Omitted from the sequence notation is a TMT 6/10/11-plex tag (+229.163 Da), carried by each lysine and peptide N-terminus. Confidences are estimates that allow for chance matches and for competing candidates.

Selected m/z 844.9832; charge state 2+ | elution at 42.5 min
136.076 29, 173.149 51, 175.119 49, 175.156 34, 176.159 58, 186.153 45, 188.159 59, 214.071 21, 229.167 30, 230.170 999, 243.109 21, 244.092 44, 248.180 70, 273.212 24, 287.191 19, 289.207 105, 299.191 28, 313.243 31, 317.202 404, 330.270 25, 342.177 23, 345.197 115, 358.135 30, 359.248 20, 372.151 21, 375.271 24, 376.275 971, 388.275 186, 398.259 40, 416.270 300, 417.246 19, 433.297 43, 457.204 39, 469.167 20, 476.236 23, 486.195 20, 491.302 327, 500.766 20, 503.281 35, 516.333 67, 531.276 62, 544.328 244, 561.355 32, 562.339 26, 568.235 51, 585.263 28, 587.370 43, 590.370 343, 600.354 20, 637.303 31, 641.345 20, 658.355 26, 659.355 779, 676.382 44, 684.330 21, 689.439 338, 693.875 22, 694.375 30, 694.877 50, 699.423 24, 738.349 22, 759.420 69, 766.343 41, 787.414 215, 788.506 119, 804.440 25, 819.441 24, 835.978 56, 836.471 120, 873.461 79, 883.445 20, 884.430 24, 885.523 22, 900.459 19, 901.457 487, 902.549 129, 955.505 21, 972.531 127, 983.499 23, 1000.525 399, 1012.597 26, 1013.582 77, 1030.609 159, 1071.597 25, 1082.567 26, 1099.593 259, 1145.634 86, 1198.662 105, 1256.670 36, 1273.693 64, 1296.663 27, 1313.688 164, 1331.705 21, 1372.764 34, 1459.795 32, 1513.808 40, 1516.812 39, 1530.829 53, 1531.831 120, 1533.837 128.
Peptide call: SVQDQNVVVDK (almost certain)
Calculated monoisotopic mass: 1687.9510 Da; Bond coverage: 10 of 10; Protein: TBC1 domain family member 30 (blobby, A0A0B4LH08); Taxon: Drosophila melanogaster; Observed mass: 1687.952 Da
Assignments:
230.170	cleaved tag
243.109	internal QN
244.092	internal QD
289.207	a1
317.202	b1
342.177	internal QNV
358.135	internal DQN
359.248	y1-NH3
372.151	internal QDQ
376.275	y1
388.275	a2
398.259	b2-H2O
416.270	b2
457.204	internal DQNV
486.195	internal QDQN
491.302	y2
516.333	a3
544.328	b3
590.370	y3
641.345	b4-H2O
659.355	b4
689.439	y4
759.420	a5
787.414	b5
788.506	y5
835.978	precursor-H2O(2+)
836.471	precursor-NH3(2+)
873.461	a6
883.445	b6-H2O
884.430	b6-NH3
885.523	y6-NH3
901.457	b6
902.549	y6
972.531	a7
983.499	b7-NH3
1000.525	b7
1012.597	y7-H2O
1013.582	y7-NH3
1030.609	y7
1071.597	a8
1082.567	b8-NH3
1099.593	b8
1145.634	y8
1198.662	b9
1256.670	y9-NH3
1273.693	y9
1296.663	b10-NH3
1313.688	b10
1372.764	y10

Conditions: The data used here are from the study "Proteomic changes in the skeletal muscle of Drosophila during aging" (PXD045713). The sample analysed here came from Drosophila melanogaster. Experimental condition: run type: fraction series; strain: w1118; material: thorax (skeletal muscle), male; mixed conditions: age 1 week and 8 weeks; fraction: 8. Proteins were digested with trypsin. Acquired on Orbitrap Fusion with HCD.